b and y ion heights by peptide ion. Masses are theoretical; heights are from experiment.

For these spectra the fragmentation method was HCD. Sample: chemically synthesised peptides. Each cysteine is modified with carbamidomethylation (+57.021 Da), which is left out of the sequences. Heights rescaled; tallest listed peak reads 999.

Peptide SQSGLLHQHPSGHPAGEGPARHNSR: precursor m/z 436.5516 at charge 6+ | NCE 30
175.119 : 52 (y1)
216.098 : 168 (b2)
262.151 : 25 (y2)
335.181 : 27 (y5++)
370.699 : 34 (y6++)
376.194 : 38 (y3)
384.527 : 21 (y11+++)
416.878 : 763 (y12+++)
419.226 : 79 (y7++)
447.736 : 427 (y8++)
462.564 : 65 (y13+++)
481.571 : 37 (y14+++)
510.582 : 200 (y15+++)
512.255 : 92 (b15+++)
512.258 : 92 (y9++)
513.253 : 78 (y4)
540.768 : 999 (y10++)
542.933 : 298 (y16+++)
576.287 : 916 (y11++)
588.619 : 58 (y17+++)
624.813 : 926 (y12++)
625.635 : 85 (b19+++)
631.305 : 31 (y18+++)
721.853 : 41 (y14++)
765.369 : 79 (y15++)
813.896 : 115 (y16++)

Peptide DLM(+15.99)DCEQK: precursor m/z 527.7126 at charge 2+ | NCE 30
147.113 : 353 (y1)
229.118 : 416 (b2)
275.171 : 250 (y2)
376.154 : 99 (b3)
413.657 : 467 (y6++)
470.199 : 338 (y7++)
564.245 : 237 (y4)
679.272 : 443 (y5)
826.307 : 999 (y6)
939.391 : 133 (y7)

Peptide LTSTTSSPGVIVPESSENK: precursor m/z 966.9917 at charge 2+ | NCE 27
147.113 : 37 (y1)
215.139 : 36 (b2)
564.262 : 64 (y5)
628.330 : 73 (y12++)
678.330 : 58 (b7)
790.358 : 999 (y7)
859.926 : 37 (y17++)
889.426 : 272 (y8)
931.473 : 67 (b10)
1002.510 : 211 (y9)
1044.557 : 56 (b11)
1101.579 : 44 (y10)
1143.626 : 68 (b12)
1158.600 : 59 (y11)
1255.653 : 733 (y12)
1342.685 : 193 (y13)
1429.717 : 180 (y14)
1530.765 : 83 (y15)

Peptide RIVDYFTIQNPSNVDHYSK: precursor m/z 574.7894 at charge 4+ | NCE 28
147.113 : 292 (y1)
199.108 : 139 (y3++)
448.237 : 176 (b7++)
484.288 : 391 (b4)
523.749 : 426 (y9++)
534.267 : 177 (y4)
580.770 : 333 (y10++)
644.799 : 334 (y11++)
647.351 : 999 (b5)
674.356 : 147 (b11++)
701.341 : 277 (y12++)
751.865 : 419 (y13++)
794.420 : 355 (b6)
824.428 : 291 (b14++)
895.467 : 350 (b7)
1046.490 : 299 (y9)

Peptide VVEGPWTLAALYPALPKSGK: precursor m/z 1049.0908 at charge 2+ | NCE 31
147.113 : 11 (y1)
199.144 : 115 (b2)
204.134 : 29 (y2)
291.166 : 127 (y3)
328.187 : 23 (b3)
419.261 : 19 (y4)
482.261 : 11 (b5)
516.314 : 999 (y5)
629.398 : 104 (y6)
668.340 : 45 (b6)
700.435 : 34 (y7)
769.388 : 72 (b7)
797.488 : 840 (y8)
856.990 : 64 (y16++)
882.472 : 61 (b8)
885.501 : 86 (y17++)
950.022 : 28 (y18++)
953.509 : 60 (b9)
960.551 : 425 (y9)
1024.546 : 86 (b10)
1073.635 : 249 (y10)
1137.630 : 60 (b11)
1144.672 : 320 (y11)
1215.710 : 392 (y12)
1300.694 : 40 (b12)
1328.794 : 205 (y13)
1429.841 : 130 (y14)
1615.921 : 20 (y15)
1712.973 : 17 (y16)
1769.995 : 31 (y17)

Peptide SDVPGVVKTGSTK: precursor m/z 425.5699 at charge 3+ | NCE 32
147.113 : 53 (y1)
203.066 : 226 (b2)
247.134 : 2 (y5++)
248.160 : 25 (y2)
302.135 : 23 (b3)
311.182 : 6 (y6++)
335.193 : 14 (y3)
360.716 : 21 (y7++)
392.214 : 47 (y4)
410.250 : 28 (y8++)
438.761 : 136 (y9++)
456.209 : 2 (b5)
487.287 : 999 (y10++)
493.262 : 173 (y5)
536.822 : 61 (y11++)
594.335 : 5 (y12++)
621.357 : 185 (y6)
720.425 : 229 (y7)
819.493 : 75 (y8)
876.515 : 236 (y9)
973.568 : 60 (y10)